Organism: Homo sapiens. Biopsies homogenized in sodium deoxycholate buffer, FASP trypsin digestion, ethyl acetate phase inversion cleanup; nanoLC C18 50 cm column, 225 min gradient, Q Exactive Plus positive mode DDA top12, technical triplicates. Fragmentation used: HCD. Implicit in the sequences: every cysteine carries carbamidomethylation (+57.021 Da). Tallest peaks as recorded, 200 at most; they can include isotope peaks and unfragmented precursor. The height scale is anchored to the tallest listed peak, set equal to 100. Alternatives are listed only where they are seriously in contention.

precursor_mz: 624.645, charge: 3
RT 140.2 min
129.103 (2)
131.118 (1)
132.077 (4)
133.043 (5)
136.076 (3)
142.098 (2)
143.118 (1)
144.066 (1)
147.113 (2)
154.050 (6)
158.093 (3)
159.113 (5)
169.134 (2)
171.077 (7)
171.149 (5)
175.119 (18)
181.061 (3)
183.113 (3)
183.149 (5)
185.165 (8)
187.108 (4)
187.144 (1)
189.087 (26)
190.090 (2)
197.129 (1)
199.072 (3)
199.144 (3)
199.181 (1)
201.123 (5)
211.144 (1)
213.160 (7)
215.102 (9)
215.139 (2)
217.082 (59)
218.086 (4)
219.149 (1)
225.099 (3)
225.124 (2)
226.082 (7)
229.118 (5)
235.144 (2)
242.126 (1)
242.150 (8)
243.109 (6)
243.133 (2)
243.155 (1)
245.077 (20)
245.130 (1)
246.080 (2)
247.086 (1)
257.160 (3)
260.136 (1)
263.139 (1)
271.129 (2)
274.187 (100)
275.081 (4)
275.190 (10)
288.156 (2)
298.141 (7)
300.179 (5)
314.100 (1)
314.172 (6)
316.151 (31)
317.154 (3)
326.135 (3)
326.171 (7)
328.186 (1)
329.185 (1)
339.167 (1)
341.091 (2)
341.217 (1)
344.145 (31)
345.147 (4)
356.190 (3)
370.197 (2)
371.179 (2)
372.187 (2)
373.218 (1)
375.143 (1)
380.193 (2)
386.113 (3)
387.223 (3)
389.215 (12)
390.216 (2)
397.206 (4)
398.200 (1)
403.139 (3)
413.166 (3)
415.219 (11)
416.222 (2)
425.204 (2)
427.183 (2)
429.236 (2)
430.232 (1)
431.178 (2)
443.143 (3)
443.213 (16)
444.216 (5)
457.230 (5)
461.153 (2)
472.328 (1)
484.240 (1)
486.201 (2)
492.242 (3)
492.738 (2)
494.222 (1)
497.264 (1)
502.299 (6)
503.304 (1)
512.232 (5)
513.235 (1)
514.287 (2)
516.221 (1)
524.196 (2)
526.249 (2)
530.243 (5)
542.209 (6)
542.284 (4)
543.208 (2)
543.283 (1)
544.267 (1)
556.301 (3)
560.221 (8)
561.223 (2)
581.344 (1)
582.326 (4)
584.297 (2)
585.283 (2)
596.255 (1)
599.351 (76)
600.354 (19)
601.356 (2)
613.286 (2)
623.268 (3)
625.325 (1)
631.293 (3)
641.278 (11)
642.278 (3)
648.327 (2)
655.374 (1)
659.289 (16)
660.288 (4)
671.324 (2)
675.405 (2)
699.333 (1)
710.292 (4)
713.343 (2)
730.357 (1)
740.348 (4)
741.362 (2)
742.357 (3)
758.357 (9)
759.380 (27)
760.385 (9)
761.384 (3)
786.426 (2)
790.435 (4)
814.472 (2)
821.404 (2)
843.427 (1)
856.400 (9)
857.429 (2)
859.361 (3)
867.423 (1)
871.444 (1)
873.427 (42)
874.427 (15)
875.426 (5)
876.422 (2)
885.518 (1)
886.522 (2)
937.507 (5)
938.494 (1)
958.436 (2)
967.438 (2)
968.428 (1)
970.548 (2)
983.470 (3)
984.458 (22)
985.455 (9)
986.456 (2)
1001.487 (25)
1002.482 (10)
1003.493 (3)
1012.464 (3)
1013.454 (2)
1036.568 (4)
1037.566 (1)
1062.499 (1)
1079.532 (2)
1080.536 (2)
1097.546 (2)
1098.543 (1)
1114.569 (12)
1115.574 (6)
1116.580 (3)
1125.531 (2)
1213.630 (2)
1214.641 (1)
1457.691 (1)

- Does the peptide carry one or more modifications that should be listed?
  No reportable modification.

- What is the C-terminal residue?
  R, that is, arginine.

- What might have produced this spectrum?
  SEVVDEVIQNCPIDVR (confidence 0.99)

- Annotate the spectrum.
  175.119 -> y(1)+ | 274.187 -> y(2)+ | 389.215 -> y(3)+ | 502.299 -> y(4)+ | 599.351 -> y(5)+ | 300.179 -> y(5)++ | 759.380 -> y(6)+ | 380.193 -> y(6)++ | 873.427 -> y(7)+ | 1001.487 -> y(8)+ | 1114.569 -> y(9)+ | 1213.630 -> y(10)+ | 217.082 -> b(2)+ | 316.151 -> b(3)+ | 415.219 -> b(4)+ | 530.243 -> b(5)+ | 659.289 -> b(6)+ | 758.357 -> b(7)+ | 871.444 -> b(8)+ | 158.093 -> y(1)-NH3+ | 257.160 -> y(2)-NH3+ | 372.187 -> y(3)-NH3+ | 581.344 -> y(5)-H2O+ | 582.326 -> y(5)-NH3+ | 742.357 -> y(6)-NH3+ | 856.400 -> y(7)-NH3+ | 983.470 -> y(8)-H2O+ | 984.458 -> y(8)-NH3+ | 492.242 -> y(8)-H2O++ | 1097.546 -> y(9)-NH3+ | 199.072 -> b(2)-H2O+ | 298.141 -> b(3)-H2O+ | 397.206 -> b(4)-H2O+ | 512.232 -> b(5)-H2O+ | 641.278 -> b(6)-H2O+ | 740.348 -> b(7)-H2O+ | 189.087 -> a(2)+ | 288.156 -> a(3)+ | 387.223 -> a(4)+ | 631.293 -> a(6)+ | 730.357 -> a(7)+ | 171.149 -> internal-VV-CO | 183.149 -> internal-PI-CO | 185.165 -> internal-VI-CO | 187.108 -> internal-VD-CO | 199.144 -> internal-VV | 201.123 -> internal-EV-CO | 211.144 -> internal-PI | 213.160 -> internal-VI | 215.102 -> internal-VD | 229.118 -> internal-EV | 242.150 -> internal-IQ | 243.109 -> internal-QN | 245.077 -> internal-DE | 247.086 -> internal-NC-CO | 275.081 -> internal-NC | 314.172 -> internal-VVD | 326.135 -> internal-VDE-H2O | 326.171 -> internal-PID | 328.186 -> internal-EVV | 341.217 -> internal-VIQ | 344.145 -> internal-VDE | 403.139 -> internal-QNC | 443.213 -> internal-EVVD | 457.230 -> internal-DEVI | 486.201 -> internal-CPID | 516.221 -> internal-IQNC | 133.043 -> imm. C(cam) | 190.090 -> a(2)+ 13C | 218.086 -> b(2)+ 13C | 243.155 -> internal-IQ 13C | 246.080 -> internal-DE 13C | 275.190 -> y(2)+ 13C | 317.154 -> b(3)+ 13C | 345.147 -> internal-VDE 13C | 390.216 -> y(3)+ 13C | 416.222 -> b(4)+ 13C | 444.216 -> internal-EVVD 13C | 503.304 -> y(4)+ 13C | 513.235 -> b(5)-H2O+ 13C | 600.354 -> y(5)+ 13C | 601.356 -> y(5)+ 13C2 | 642.278 -> b(6)-H2O+ 13C | 660.288 -> b(6)+ 13C | 760.385 -> y(6)+ 13C | 761.384 -> y(6)+ 13C2 | 874.427 -> y(7)+ 13C | 875.426 -> y(7)+ 13C2 | 876.422 -> y(7)+ 13C3 | 985.455 -> y(8)-NH3+ 13C | 986.456 -> y(8)-NH3+ 13C2 | 1002.482 -> y(8)+ 13C | 1003.493 -> y(8)+ 13C2 | 1098.543 -> y(9)-NH3+ 13C | 1115.574 -> y(9)+ 13C | 1116.580 -> y(9)+ 13C2 | 1214.641 -> y(10)+ 13C